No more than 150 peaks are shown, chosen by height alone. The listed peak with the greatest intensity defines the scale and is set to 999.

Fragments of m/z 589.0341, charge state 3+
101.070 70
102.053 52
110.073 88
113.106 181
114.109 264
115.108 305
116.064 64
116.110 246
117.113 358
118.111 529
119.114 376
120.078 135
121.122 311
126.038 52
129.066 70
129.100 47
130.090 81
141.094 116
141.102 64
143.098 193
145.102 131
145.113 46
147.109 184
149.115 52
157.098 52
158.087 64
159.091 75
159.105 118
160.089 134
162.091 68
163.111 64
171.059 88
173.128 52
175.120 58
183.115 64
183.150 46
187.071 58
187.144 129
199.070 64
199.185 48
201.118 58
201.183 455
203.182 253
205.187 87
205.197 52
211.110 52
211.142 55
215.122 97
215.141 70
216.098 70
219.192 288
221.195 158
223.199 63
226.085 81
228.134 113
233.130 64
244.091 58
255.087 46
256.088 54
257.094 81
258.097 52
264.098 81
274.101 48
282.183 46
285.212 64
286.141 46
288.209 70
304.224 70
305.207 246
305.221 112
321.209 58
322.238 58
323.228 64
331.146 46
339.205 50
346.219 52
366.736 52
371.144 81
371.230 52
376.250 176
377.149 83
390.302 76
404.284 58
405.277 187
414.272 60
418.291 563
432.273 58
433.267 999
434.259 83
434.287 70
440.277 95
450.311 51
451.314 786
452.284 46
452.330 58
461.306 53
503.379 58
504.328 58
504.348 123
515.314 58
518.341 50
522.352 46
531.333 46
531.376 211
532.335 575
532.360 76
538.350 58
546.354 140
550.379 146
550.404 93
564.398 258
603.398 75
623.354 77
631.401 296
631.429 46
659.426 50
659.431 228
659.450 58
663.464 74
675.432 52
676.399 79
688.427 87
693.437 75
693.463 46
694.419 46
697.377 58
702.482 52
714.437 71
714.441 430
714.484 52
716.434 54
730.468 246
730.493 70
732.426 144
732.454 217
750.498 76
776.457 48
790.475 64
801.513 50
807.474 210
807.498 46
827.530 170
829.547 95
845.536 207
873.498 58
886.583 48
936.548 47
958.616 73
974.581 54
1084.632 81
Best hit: [iTRAQ8plex]-LIQAVGESLVK[iTRAQ8plex]
Certainty: firm, 99%
Modified residues: an iTRAQ 8-plex tag on the N-terminus and an iTRAQ 8-plex tag on K11; Molecular formula: C66[13C]14H141N19[15N]2O22; Calculated mass: 1764.0970 Da; Precursor error: -9.4 ppm
Assigned peaks: 101.070 Q immonium, 102.053 E immonium, 113.106 tag reporter, 114.109 tag reporter, 115.108 tag reporter, 116.110 tag reporter, 117.113 tag reporter, 118.111 tag reporter, 119.114 tag reporter, 121.122 tag reporter, 228.134 int AVG, 256.088 int GES-H2O, 274.101 int GES, 390.302 a(1), 418.291 b(1), 434.287 y(1)-NH3, 440.277 y(5) 2+, 451.314 y(1), 503.379 a(2), 531.376 b(2), 550.379 y(2), 631.429 a(3), 659.431 b(3), 663.464 y(3), 730.468 b(4), 750.498 y(4), 829.547 b(5), 936.548 y(6), 1084.632 b(8)-H2O
Probable co-eluting peptide: [iTRAQ8plex]-QVVTLLNELK[iTRAQ8plex]/3 at m/z 589.03, with 532.335 b(2), 564.398 y(2), 631.401 b(3), 693.437 y(3), 732.454 b(4), 845.536 b(5), 958.616 b(6)

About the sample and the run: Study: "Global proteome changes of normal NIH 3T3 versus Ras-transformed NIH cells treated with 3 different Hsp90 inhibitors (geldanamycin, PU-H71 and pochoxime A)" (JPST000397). Species sampled: Mus musculus. Conditions of this sample: material: cultured fibroblast cells; time: 24 h treatment; medium: DMEM with 10% fetal bovine serum; mixed in run: normal NIH-3T3 and Ras-transformed NIH-3T3 cells treated with vehicle (DMSO), geldanamycin, PU-H71 or pochoxime A. Proteins were subjected to digestion with trypsin. Mass spectrometer used: TripleTOF 5600.